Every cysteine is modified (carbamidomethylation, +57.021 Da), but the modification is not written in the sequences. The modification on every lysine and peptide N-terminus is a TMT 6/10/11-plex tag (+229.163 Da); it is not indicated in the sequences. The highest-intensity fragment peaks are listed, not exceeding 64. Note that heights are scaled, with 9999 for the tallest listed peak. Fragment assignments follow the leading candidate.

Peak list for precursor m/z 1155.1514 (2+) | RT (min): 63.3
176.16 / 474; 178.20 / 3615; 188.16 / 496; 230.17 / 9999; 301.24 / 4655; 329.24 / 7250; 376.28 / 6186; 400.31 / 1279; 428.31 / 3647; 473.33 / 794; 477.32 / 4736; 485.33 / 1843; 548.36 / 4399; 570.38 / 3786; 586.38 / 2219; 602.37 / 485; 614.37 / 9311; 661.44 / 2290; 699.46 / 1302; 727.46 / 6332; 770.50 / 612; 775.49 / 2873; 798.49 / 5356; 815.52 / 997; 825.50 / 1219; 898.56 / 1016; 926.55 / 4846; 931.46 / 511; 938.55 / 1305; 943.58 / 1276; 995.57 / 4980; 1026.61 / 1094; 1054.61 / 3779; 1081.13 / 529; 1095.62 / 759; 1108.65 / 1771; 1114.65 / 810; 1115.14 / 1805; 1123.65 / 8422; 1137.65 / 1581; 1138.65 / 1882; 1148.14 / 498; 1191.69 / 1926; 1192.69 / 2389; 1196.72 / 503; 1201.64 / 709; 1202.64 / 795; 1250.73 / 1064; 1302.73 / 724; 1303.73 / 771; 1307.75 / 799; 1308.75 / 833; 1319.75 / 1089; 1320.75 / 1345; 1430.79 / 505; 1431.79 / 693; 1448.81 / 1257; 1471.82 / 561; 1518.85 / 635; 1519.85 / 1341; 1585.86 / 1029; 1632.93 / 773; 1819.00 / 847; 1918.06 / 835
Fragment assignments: y1+ +K (376.28), y2+ +T (477.32), y3+ +A (548.36), y4+ +L (661.44), y5+ +N (775.49), y6+ +Y (938.55), y7+ +G (995.57), y8+ +I (1108.65), b1+ +V (329.24), b2+ +V (428.31), b3+ +G (485.33), b4+ +E (614.37), b5+ +L (727.46), b6+ +A (798.49), b7+ +Q (926.55), b8+ +Q (1054.61), b9+ +M(ox) (1201.64), y9-CH4SO+ (1191.69), y10-CH4SO+ (1319.75), y12-CH4SO+ (1518.85), b9-CH4SO+ (1137.65), b10-CH4SO+ (1250.73), b11-CH4SO+ (1307.75), a1+ (301.24), a2+ (400.31), a4+ (586.38), a5+ (699.46), a6+ (770.50), a7+ (898.56), a8+ (1026.61), whole tag (230.17), b9-CH4SO+ isotope (1138.65), y9-CH4SO+ isotope (1192.69), b9+ isotope (1202.64), b11-CH4SO+ isotope (1308.75), y10-CH4SO+ isotope (1320.75)
Plausible peptides:
- VVGELAQQM(ox)IGYNLATK | 0.99
Molecular formula: C97[13C]8H175N23[15N]2O30S
Theoretical neutral mass: 2308.2866 Da
Backbone bonds with an ion: 16 of 16
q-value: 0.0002
Source protein: Succinate--CoA ligase [GDP-forming] subunit beta, mitochondrial (Suclg2, Q9Z2I8)
Neutral mass: 2308.288 Da
Residues whose order the peaks leave open: none

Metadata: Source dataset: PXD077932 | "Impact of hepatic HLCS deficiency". Taxon: Mus musculus. Recorded for this sample: run type: fraction series; material: liver; genotype: Hlcs floxed; time: 24 h fasted; tmt mix: eGFP-injected control and iCre-injected Hlcs liver knockout; fraction: 10. The digesting enzyme was trypsin. Which instrument and fragmentation? Orbitrap Fusion Lumos and HCD.